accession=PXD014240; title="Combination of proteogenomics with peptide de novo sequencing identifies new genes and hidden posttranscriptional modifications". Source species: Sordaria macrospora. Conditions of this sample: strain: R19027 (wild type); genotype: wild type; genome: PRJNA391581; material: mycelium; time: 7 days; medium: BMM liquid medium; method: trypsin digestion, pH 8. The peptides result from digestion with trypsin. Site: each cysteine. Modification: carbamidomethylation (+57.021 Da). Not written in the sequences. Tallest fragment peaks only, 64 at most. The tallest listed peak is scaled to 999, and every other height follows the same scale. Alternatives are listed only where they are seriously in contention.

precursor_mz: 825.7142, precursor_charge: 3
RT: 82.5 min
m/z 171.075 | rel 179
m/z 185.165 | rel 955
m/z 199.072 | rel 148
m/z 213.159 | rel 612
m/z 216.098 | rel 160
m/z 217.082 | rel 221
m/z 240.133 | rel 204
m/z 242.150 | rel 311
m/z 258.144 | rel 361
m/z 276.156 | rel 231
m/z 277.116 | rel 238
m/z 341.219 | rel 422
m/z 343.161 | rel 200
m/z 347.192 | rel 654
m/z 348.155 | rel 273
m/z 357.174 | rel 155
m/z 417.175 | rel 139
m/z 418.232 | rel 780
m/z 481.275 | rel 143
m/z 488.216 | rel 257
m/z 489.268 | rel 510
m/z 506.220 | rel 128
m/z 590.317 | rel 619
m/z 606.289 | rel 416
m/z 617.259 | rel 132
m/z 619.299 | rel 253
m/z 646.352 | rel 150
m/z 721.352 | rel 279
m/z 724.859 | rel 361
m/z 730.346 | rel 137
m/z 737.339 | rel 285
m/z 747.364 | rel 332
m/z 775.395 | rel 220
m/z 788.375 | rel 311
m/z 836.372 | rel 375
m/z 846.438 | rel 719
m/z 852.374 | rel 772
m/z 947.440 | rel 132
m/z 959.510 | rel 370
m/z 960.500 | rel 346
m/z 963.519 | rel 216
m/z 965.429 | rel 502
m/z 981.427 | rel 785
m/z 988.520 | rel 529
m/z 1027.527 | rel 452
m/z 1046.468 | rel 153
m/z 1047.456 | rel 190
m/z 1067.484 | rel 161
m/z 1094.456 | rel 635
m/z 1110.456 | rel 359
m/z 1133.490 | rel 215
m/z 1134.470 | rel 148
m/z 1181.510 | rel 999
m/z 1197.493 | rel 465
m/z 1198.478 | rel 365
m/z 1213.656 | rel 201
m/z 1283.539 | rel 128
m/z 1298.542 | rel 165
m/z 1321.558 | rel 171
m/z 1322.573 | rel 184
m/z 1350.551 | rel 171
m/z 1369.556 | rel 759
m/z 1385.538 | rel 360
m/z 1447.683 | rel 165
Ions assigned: 185.165 = a_2 | 199.072 = SE-H2O internal | 213.159 = b_2 | 216.098 = QS internal | 217.082 = SE internal | 242.150 = LQ internal | 258.144 = y_2-H2O | 276.156 = y_2 | 277.116 = FE internal | 341.219 = b_3 | 343.161 = AAAE internal | 347.192 = y_3 | 348.155 = AFE internal | 418.232 = y_4 | 481.275 = b_5-H2O | 489.268 = y_5 | 590.317 = y_6 | 646.352 = b_6 | 737.339 = y_7 | 775.395 = b_7 | 788.375 = y_8-CH4SO | 846.438 = b_8 | 852.374 = y_8 | 959.510 = b_9 | 981.427 = y_9 | 1046.468 = y_10-CH4SO | 1110.456 = y_10 | 1133.490 = y_11-CH4SO | 1197.493 = y_11 | 1298.542 = y_12
Proposed peptide: VLQSAFEALMSTSEEDM[Oxidation]TAAAEK
Match probability: 0.80
Runners-up: VLQSAFEALM[Oxidation]STSEEDMTAAAEK 0.15
Source protein: Mannose-6-phosphate isomerase (SMACR_06928, A0A8S8ZS65) | Residues: 148-170